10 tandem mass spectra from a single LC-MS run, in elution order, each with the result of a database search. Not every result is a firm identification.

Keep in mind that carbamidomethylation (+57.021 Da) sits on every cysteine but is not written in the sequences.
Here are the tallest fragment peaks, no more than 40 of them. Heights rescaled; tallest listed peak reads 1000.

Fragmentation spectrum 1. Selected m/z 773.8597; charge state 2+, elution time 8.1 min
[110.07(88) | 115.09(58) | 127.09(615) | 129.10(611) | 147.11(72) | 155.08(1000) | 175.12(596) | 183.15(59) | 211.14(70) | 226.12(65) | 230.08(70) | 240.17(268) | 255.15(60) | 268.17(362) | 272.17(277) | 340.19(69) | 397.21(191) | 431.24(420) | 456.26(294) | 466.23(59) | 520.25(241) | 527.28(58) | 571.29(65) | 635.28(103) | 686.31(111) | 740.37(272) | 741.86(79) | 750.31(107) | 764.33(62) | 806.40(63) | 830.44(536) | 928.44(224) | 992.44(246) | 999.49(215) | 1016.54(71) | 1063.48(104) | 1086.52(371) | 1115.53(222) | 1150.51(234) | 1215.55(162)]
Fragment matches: no assignments
Potential peptides: no reliable match

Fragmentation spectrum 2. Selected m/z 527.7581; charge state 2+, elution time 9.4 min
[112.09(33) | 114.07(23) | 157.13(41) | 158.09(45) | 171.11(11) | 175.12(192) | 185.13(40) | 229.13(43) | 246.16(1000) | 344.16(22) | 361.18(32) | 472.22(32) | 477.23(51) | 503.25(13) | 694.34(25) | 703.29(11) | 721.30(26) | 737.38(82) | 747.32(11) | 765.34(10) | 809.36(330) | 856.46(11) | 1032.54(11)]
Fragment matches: no assignments
Potential peptides: no reliable match

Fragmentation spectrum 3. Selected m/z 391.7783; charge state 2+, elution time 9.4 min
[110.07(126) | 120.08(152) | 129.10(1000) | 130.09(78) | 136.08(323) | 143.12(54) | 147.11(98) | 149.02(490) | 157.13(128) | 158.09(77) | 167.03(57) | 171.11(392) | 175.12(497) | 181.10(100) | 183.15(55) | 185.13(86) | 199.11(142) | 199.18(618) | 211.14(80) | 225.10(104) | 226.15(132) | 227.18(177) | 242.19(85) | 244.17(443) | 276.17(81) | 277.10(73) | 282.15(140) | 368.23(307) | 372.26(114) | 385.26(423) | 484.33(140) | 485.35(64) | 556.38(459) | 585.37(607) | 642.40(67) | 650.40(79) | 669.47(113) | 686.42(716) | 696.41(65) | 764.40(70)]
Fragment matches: 147.11 y(1)+; 244.17 y(2)+; 372.26 y(3)+; 485.35 y(4)+; 556.38 y(5)+; 669.47 y(6)+; 227.18 b(2)+; 129.10 y(1)-H2O+; 130.09 y(1)-NH3+; 226.15 y(2)-H2O+; 199.18 a(2)+
Potential peptides:
1) LLALKPK (prob. 0.95)
Modifications: none
Chemical formula: C38H71N9O8
Mass error: -0.7 ppm
Bond coverage: 6 of 6

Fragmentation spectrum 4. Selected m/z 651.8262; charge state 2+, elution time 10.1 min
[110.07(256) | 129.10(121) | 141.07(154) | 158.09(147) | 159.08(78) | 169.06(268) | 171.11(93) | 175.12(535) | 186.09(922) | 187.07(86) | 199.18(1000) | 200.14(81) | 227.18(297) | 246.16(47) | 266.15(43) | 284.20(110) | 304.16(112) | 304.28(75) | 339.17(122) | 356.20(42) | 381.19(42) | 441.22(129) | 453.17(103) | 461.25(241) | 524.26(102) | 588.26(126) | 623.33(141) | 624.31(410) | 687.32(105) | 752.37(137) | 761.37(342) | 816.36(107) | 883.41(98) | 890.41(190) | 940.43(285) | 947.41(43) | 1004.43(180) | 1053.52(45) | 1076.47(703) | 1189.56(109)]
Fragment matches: no assignments
Potential peptides: unidentified

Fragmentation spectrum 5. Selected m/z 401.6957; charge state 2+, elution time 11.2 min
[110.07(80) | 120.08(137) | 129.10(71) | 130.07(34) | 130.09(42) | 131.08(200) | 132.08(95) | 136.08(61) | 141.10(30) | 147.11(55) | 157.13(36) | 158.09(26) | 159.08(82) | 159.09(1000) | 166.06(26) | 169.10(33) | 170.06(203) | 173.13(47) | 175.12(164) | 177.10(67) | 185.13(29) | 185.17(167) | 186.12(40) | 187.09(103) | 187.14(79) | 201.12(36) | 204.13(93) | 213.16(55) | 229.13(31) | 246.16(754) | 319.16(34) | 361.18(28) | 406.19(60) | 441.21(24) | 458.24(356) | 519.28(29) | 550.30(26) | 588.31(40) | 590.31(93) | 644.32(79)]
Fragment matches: 175.12 y(1)+; 246.16 y(2)+; 361.18 y(3)+; 458.24 y(4)+; 644.32 y(5)+; 159.08 b(2)+; 158.09 y(1)-NH3+; 229.13 y(2)-NH3+; 441.21 y(4)-NH3+; 131.08 a(2)+; 159.09 Imm-W
Potential peptides:
1) SAWPDAR (prob. 0.85)
Modifications: none
Chemical formula: C35H51N11O11
Mass error: -0.1 ppm
Bond coverage: 5 of 6

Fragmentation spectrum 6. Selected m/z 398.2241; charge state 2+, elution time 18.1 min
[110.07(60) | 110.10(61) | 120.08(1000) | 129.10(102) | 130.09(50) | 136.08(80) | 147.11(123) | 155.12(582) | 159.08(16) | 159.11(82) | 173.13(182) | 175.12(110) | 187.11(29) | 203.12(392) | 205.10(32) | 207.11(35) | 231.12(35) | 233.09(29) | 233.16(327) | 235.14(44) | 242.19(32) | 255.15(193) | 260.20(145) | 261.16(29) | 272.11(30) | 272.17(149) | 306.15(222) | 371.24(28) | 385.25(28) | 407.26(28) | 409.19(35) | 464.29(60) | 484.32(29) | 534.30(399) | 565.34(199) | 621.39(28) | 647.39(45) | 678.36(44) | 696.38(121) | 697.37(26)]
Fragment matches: 147.11 y(1)+; 260.20 y(2)+; 407.26 y(3)+; 464.29 y(4)+; 565.34 y(5)+; 696.38 y(6)+; 231.12 b(2)+; 129.10 y(1)-H2O+; 130.09 y(1)-NH3+; 242.19 y(2)-H2O+; 678.36 y(6)-H2O+; 203.12 a(2)+; 159.08 internal TG; 205.10 internal GF; 233.09 internal MT; 233.16 internal FL-CO; 261.16 internal FL; 306.15 internal TGF; 120.08 Imm-F
Potential peptides:
1) VMTGFLK (prob. 0.98)
Modifications: none
Chemical formula: C37H62N8O9S
Mass error: -3.0 ppm
Bond coverage: 6 of 6

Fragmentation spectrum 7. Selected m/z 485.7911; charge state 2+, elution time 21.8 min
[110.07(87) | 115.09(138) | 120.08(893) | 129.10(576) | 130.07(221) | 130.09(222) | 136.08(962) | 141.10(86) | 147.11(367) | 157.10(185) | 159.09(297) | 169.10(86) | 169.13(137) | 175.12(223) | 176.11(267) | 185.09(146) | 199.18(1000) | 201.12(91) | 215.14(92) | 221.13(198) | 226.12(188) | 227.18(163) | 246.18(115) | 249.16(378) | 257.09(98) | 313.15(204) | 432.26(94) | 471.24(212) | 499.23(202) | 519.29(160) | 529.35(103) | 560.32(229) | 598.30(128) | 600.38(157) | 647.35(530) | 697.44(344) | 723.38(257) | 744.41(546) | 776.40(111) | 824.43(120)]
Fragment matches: 147.11 y(1)+; 246.18 y(2)+; 432.26 y(3)+; 560.32 y(5)+; 647.35 y(6)+; 744.41 y(7)+; 227.18 b(2)+; 129.10 y(1)-H2O+; 130.09 y(1)-NH3+; 199.18 a(2)+; 313.15 internal PSAG; 499.23 internal PSAGW; 598.30 internal PSAGWV; 159.09 Imm-W
Potential peptides:
1) LLPSAGWVK (prob. 0.95)
Modifications: none
Chemical formula: C47H75N11O11
Mass error: +3.0 ppm
Bond coverage: 6 of 8

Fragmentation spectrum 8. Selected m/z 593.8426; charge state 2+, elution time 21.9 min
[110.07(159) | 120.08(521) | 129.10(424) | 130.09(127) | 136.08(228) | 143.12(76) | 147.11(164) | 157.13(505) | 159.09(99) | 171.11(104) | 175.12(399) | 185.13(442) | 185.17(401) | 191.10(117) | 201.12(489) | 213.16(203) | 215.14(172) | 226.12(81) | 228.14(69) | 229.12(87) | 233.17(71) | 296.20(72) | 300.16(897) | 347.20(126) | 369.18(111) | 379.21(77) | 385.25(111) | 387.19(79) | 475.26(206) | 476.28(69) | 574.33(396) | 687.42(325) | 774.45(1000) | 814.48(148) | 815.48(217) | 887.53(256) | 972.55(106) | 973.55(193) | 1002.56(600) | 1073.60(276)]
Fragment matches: no assignments
Potential peptides: none found

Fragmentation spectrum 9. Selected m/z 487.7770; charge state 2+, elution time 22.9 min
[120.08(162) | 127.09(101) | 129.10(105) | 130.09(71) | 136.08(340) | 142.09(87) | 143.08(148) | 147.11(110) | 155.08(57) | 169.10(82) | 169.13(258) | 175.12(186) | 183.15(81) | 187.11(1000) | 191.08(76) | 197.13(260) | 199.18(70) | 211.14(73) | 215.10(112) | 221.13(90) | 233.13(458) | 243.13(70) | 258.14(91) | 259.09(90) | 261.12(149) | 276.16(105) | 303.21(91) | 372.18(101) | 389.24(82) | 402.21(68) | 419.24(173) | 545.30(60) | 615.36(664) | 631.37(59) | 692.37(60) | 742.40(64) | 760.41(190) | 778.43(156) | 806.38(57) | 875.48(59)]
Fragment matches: 175.12 y(1)+; 419.24 y(3)+; 615.36 y(5)+; 778.43 y(6)+; 875.48 y(7)+; 197.13 b(2)+; 402.21 y(3)-NH3+; 169.13 a(2)+; 120.08 Imm-F; 136.08 Imm-Y
Potential peptides:
1) VPYPVPFR (prob. 0.90)
Modifications: none
Chemical formula: C49H71N11O10
Mass error: +0.9 ppm
Bond coverage: 5 of 7

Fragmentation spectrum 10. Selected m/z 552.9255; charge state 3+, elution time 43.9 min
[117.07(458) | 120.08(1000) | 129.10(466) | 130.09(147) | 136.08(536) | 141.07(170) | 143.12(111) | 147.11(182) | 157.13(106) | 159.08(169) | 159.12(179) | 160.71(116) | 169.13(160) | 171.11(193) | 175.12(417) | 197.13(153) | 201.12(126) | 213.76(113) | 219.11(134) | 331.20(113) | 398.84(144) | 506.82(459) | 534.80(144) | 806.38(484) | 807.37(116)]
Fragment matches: no assignments
Potential peptides: no peptide assigned

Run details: Protein cleavage by trypsin. Tandem mass spectra were obtained on Q Exactive.